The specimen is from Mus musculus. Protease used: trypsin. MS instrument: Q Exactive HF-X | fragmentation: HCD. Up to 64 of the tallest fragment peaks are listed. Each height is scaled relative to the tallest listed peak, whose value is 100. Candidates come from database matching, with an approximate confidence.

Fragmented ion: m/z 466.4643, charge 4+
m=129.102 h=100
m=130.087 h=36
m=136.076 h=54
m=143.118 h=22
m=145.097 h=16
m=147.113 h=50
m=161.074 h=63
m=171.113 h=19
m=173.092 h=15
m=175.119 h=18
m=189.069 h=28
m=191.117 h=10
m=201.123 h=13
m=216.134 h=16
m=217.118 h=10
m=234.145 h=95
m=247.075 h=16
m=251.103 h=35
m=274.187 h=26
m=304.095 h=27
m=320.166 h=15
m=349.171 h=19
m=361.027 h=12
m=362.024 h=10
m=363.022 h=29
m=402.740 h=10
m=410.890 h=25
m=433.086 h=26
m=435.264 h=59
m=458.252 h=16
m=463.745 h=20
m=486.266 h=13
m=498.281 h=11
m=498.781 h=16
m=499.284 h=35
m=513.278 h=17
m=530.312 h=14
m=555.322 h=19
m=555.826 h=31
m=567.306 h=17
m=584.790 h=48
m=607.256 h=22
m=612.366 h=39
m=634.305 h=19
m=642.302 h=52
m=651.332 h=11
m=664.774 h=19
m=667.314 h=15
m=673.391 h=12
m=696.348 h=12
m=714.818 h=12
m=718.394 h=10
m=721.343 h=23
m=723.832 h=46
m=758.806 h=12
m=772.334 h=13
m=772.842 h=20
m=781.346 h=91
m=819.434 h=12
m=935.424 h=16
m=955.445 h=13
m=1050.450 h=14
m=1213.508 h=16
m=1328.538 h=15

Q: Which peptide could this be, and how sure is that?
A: LGMDYDGRPHSGLDDSK 0.99

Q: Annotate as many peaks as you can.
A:
mz,ion
129.102,y1-H2O
130.087,y1-NH3
136.076,imm Y
143.118,a2
147.113,y1
171.113,b2
216.134,y2-H2O
217.118,y2-NH3
234.145,y2
304.095,int(GMD)
349.171,y3
584.790,y11 2+
634.305,y6
642.302,y12 2+
721.343,y7
723.832,y13 2+
781.346,y14 2+
955.445,y9

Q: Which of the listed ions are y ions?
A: y1, y2, y3, y6, y7, y9, y11, y12, y13 and y14.

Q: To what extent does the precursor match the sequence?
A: Computed m/z 466.4639, giving +0.9 ppm error.